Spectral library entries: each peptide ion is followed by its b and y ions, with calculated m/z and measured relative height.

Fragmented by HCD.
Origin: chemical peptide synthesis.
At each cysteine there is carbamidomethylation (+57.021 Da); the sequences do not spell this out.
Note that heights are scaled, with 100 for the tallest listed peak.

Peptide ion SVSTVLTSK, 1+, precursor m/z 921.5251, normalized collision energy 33
    147.1128,11 y_1
    187.1077,41 b_2
    234.1448,32 y_2
    274.1397,13 b_3
    335.1925,86 y_3
    375.1874,32 b_4
    448.2766,100 y_4
    474.2558,39 b_5
    547.3450,28 y_5
    587.3399,10 b_6
    648.3926,16 y_6
    688.3876,8 b_7
    735.4247,29 y_7
    775.4196,3 b_8

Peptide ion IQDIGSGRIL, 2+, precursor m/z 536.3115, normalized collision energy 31
    242.1499,21 b_2
    245.1860,2 y_2
    357.1768,31 b_3
    458.3085,8 y_4
    470.7642,17 b_9^2
    479.7694,3 y_9^2
    545.3406,8 y_5
    602.3621,62 y_6
    715.4461,41 y_7
    830.4730,100 y_8
    940.5211,2 b_9
    958.5316,11 y_9

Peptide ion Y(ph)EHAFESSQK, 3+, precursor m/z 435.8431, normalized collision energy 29
    147.1128,22 y_1
    225.1214,3 y_4^2
    275.1714,11 y_2
    362.2034,29 y_3
    449.2354,100 y_4
    510.1384,45 b_3
    578.2780,30 y_5
    581.1755,82 b_4
    725.3464,3 y_6
    728.2440,65 b_5
    857.2866,5 b_6

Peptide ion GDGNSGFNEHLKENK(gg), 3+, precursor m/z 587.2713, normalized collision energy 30
    173.0557,40 b_2
    230.0771,10 b_3
    261.1557,20 y_1
    344.1201,4 b_4
    375.1987,11 y_2
    431.1521,4 b_5
    441.7432,6 y_6^2
    504.2412,5 y_3
    506.2645,6 y_7^2
    563.2860,16 y_8^2
    632.3362,14 y_4
    636.8202,32 y_9^2
    665.3309,70 y_10^2
    708.8469,100 y_11^2
    745.4203,11 y_5
    765.8684,22 y_12^2
    794.3792,62 y_13^2
    882.4792,14 y_6
    1011.5218,5 y_7
    1125.5647,4 y_8

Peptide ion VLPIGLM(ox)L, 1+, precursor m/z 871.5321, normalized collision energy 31
    213.1598,7 b_2
    279.1373,24 y_2
    310.2125,10 b_3
    392.2214,6 y_3
    423.2966,2 b_4
    449.2428,9 y_4
    480.3181,12 b_5
    562.3269,4 y_5
    593.4021,8 b_6
    659.3796,100 y_6
    740.4375,3 b_7
    772.4637,3 y_7

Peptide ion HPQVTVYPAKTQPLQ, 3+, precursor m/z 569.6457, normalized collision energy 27
    147.0764,33 y_1
    235.1190,12 b_2
    260.1605,2 y_2
    282.1505,6 b_5^2
    331.6847,3 b_6^2
    357.2133,6 y_3
    363.1775,2 b_3
    413.2163,6 b_7^2
    441.7558,19 y_8^2
    462.2459,5 b_4
    523.2875,4 y_9^2
    561.3087,4 b_10^2
    563.2936,14 b_5
    611.8326,2 b_11^2
    623.3455,6 y_11^2
    662.3621,100 b_6
    675.8619,51 b_12^2
    714.4145,3 y_6
    780.9303,17 b_14^2
    785.4516,5 y_7
    825.4254,56 b_7
    882.5043,42 y_8
    993.5153,6 b_9
    1045.5676,2 y_9

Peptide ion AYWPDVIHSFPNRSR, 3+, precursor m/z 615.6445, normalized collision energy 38
    175.1190,34 y_1
    235.1077,6 b_2
    262.1510,11 y_2
    432.2278,10 y_7^2
    500.7572,40 y_8^2
    557.2993,20 y_9^2
    606.8334,82 y_10^2
    629.3478,17 y_5
    664.3469,29 y_11^2
    712.8733,100 y_12^2
    776.4162,4 y_6
    805.9130,12 y_13^2
    845.4192,5 b_7
    863.4482,18 y_7
    1000.5071,12 y_8

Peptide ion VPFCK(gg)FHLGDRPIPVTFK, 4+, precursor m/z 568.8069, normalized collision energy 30
    147.1128,27 y_1
    197.1284,12 b_2
    294.1812,15 y_2
    296.1787,1 y_5^2
    344.1969,1 b_3
    377.2170,1 y_10^3
    395.2289,8 y_3
    460.5980,5 y_12^3
    479.2976,9 y_8^2
    491.2469,1 b_11^3
    509.6208,1 y_13^3
    561.2925,6 b_13^3
    565.3218,21 y_10^2
    572.2921,1 b_8^2
    590.3334,7 y_14^3
    591.3501,12 y_5
    593.6435,8 b_14^3
    621.8639,26 y_11^2
    626.6663,2 b_15^3
    643.6769,44 y_15^3
    660.3489,3 b_16^3
    690.3933,18 y_12^2
    692.6998,80 y_16^3
    725.0507,100 y_17^3
    763.9276,13 y_13^2
    801.4869,3 y_7
    841.4352,6 b_13^2
    884.9965,10 y_14^2
    889.9616,8 b_14^2
    939.4958,2 b_15^2
    965.0118,7 y_15^2
    990.0197,2 b_16^2
    1038.5460,4 y_16^2

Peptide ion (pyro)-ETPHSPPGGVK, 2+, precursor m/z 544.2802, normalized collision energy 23
    147.1128,19 y_1
    246.1812,3 y_2
    303.2027,2 y_3
    360.2242,2 y_4
    389.7140,3 y_8^2
    421.6932,3 b_9^2
    438.2403,68 y_9^2
    447.1987,38 b_4
    457.2769,6 y_5
    534.2307,79 b_5
    554.3297,100 y_6
    631.2834,2 b_6
    641.3617,45 y_7
    778.4206,7 y_8
    785.3577,2 b_8
    842.3792,8 b_9
    941.4476,18 b_10

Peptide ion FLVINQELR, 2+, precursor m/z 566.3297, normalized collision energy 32
    175.1190,10 y_1
    261.1598,75 b_2
    288.2030,9 y_2
    330.1772,2 y_5^2
    360.2282,16 b_3
    386.7192,2 y_6^2
    417.2456,4 y_3
    436.2534,2 y_7^2
    545.3042,9 y_4
    659.3471,56 y_5
    772.4312,84 y_6
    871.4996,100 y_7
    984.5837,8 y_8